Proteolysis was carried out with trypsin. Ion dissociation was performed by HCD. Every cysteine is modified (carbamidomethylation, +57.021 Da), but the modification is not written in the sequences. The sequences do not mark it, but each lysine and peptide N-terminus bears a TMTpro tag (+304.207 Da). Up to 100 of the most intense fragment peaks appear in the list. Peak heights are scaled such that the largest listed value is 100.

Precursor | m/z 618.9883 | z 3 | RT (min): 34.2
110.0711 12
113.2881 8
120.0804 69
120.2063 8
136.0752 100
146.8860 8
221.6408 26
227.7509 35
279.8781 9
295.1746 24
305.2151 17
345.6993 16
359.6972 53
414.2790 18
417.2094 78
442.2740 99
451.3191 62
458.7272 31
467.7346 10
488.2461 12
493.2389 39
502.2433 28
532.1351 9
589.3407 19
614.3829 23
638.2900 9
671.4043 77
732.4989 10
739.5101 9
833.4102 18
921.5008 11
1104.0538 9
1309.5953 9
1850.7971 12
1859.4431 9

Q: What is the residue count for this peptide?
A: It contains 10 residues.

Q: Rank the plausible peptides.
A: HFEDTSYGYK, confident

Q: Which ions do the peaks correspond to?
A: y1+ +K 451.3191, y2+ +Y 614.3829, y3+ +G 671.4043, y5+ +SY 921.5008, b1+ +H 442.2740, b1++ 221.6408, b2+ +F 589.3407, b2++ 295.1746, b3++ +E 359.6972, b4+ +D 833.4102, b4++ 417.2094, b5++ +T 467.7346, b5-H2O++ 458.7272, b6-H2O++ 502.2433, a1+ 414.2790, immonium H 110.0711, immonium F 120.0804, immonium Y 136.0752, cleaved tag 305.2151

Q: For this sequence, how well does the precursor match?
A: The mass error is -0.8 ppm, as the calculated m/z is 618.9888.

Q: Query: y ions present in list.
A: y1, y2, y3 and y5.